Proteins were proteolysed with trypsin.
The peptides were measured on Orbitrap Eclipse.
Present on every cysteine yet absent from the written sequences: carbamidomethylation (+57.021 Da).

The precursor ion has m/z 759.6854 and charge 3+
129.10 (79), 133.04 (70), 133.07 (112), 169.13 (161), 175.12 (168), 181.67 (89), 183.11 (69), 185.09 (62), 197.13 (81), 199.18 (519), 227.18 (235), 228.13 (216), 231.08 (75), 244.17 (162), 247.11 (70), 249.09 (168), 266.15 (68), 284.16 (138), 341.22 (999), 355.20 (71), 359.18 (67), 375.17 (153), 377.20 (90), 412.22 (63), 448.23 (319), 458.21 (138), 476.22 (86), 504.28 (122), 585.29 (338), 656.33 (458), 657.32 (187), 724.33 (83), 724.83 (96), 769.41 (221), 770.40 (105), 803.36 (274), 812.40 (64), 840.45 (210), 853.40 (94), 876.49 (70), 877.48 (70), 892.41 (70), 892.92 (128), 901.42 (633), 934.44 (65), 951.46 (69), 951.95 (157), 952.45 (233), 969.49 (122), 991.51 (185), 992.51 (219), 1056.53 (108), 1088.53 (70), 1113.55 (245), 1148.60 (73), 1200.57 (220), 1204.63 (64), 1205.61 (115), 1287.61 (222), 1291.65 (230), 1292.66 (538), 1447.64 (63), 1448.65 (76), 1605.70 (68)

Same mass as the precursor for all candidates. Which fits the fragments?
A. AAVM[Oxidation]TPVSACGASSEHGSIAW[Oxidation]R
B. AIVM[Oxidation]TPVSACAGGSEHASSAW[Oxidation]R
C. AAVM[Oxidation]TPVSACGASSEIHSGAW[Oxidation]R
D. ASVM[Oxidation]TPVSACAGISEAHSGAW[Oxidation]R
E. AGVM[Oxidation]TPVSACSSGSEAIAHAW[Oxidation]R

AGVM[Oxidation]TPVSACSSGSEAIAHAW[Oxidation]R, labeled E.

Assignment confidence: high, 90%
Annotated peaks: 133.04 = imm(C(cam)), 169.13 = PV-CO internal, 175.12 = y1+, 197.13 = PV internal, 228.13 = b3+, 231.08 = M[Oxidation]T-H2O internal, 247.11 = VM[Oxidation] internal, 249.09 = M[Oxidation]T internal, 266.15 = PVS-H2O internal, 284.16 = PVS internal, 355.20 = PVSA internal, 359.18 = y2-H2O+, 375.17 = b4+, 377.20 = y2+, 412.22 = y7-NH3++, 448.23 = y3+, 458.21 = b5-H2O+, 476.22 = b5+, 585.29 = y4+, 656.33 = y5+, 724.33 = y13++, 724.83 = y13++ isotope, 769.41 = y6+, 803.36 = y15++, 812.40 = b9-H2O+, 840.45 = y7+, 892.41 = y17-H2O++, 892.92 = y17-H2O++ isotope, 901.42 = y17++, 951.95 = y18++, 952.45 = y18++ isotope, 969.49 = y8+, 1056.53 = y9+, 1113.55 = y10+, 1200.57 = y11+, 1287.61 = y12+, 1447.64 = y13+, 1448.65 = y13+ isotope, 1605.70 = y15+